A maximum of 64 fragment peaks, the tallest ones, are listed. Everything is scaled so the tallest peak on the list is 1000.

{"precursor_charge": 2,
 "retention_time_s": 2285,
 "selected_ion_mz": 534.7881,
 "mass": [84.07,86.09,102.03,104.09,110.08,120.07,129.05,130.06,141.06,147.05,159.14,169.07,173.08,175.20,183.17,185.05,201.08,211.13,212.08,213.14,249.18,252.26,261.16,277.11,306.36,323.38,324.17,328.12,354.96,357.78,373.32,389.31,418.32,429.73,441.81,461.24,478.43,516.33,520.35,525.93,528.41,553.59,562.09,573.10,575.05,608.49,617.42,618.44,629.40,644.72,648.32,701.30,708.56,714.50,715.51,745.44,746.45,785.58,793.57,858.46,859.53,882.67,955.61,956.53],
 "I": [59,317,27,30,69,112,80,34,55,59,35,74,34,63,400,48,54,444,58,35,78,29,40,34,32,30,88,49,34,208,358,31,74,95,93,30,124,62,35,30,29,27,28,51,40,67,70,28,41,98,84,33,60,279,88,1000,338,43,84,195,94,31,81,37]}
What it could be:
- LPLPDDATAR - firm
Theoretical neutral mass: 1067.5611 Da
Error: +0.5 ppm
Intensity explained: 54%
Backbone bonds with an ion: 6 of 9
Residues whose order the peaks leave open: A7-A9
What each peak is: 175.20 -> y1; 183.17 -> a2; 211.13 -> b2; 306.36 -> b3-H2O; 324.17 -> b3; 373.32 -> y7 2+; 418.32 -> y4; 429.73 -> y8 2+; 478.43 -> y9 2+; 516.33 -> y5-NH3; 648.32 -> y6; 745.44 -> y7; 746.45 -> y7 13C; 858.46 -> y8; 859.53 -> y8 13C; 955.61 -> y9; 956.53 -> y9 13C

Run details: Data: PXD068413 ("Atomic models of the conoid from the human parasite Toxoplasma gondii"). Species sampled: Toxoplasma gondii. Digestion protease: trypsin. The mass spectrometer was Orbitrap Eclipse. Fragment tolerance: 0.5 m/z.